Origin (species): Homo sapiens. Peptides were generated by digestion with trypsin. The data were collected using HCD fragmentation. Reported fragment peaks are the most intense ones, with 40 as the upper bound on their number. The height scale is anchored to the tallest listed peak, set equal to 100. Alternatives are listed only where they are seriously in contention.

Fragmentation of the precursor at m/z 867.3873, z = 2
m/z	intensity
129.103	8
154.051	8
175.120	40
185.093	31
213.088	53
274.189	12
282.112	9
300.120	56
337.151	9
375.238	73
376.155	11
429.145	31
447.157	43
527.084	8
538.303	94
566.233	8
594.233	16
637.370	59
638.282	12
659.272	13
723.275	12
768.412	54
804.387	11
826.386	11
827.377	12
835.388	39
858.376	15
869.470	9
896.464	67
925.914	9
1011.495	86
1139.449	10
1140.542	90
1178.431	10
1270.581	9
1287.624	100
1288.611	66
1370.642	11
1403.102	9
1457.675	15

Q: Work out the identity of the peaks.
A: y1 +R 175.12, y2 +V 274.19, y3 +T 375.24, y4 +Y 538.30, y5 +V 637.37, y6 +M 768.41, y7 +Q 896.46, y8 +D 1011.50, y9 +E 1140.54, y10 +F 1287.62, b2 +PD 213.09, b3 +S 300.12, b4 +M[+15.9949] 447.16, b6 +FE 723.28, y10-NH3 1270.58, y11-CH4SO 1370.64, y12-CH4SO 1457.68, b3-H2O 282.11, b4-H2O 429.15, b6-CH4SO 659.27, a2 185.09, p-CH4SO^2 835.39, p-H2O^2 858.38

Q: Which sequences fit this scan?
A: PDSM[+15.9949]FEDQMVYTVR
Probability: 99%

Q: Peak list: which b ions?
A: b2, b3, b4 and b6.

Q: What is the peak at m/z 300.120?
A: The peak at m/z 300.120 is assigned to b3, which represents the first 3 residues (PDS), charge 1+.

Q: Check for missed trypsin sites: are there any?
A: Missed sites: 0.

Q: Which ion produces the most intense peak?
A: The ion observed at m/z 1287.624 is y10. It represents the last 10 residues (FEDQMVYTVR), charge 1+.